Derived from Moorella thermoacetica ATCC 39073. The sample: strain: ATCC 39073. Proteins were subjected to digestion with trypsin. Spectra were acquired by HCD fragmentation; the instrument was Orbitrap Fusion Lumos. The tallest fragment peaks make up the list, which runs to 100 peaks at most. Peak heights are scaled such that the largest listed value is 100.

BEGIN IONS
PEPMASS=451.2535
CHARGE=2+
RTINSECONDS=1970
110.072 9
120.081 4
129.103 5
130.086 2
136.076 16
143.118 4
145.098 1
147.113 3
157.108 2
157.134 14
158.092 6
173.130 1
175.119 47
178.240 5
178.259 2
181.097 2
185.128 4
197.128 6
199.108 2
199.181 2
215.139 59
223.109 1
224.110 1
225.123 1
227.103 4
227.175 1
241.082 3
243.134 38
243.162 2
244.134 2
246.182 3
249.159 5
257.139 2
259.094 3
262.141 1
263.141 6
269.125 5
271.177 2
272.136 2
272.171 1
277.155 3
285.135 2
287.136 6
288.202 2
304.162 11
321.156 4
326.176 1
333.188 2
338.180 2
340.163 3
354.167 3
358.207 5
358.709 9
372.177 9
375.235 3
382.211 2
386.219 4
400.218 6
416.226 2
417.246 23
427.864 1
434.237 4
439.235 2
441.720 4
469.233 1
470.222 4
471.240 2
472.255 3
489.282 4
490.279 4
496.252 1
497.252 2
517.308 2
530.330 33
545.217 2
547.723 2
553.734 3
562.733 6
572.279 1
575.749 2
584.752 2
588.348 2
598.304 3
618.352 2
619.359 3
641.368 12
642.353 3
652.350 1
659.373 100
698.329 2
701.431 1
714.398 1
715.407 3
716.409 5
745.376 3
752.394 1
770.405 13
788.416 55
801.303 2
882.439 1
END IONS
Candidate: LEEIIER
How sure: 0.99
Modified residues: none; Molecular formula: C39H68N10O14; Intensity explained: 64%; Backbone bonds with an ion: 6 of 6; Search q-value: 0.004; Precursor neutral mass: 900.492 Da
Identified fragments:
y1-H2O	157.108
y1-NH3	158.092
y1	175.119
II-CO internal	199.181
a2	215.139
b2-H2O	225.123
II internal	227.175
EE-H2O internal	241.082
b2	243.134
EE internal	259.094
y2-NH3	287.136
y2	304.162
b3-H2O	354.167
b3	372.177
y3-NH3	400.218
y3	417.246
y4	530.330
y5-H2O	641.368
y5	659.373
y6-H2O	770.405
y6	788.416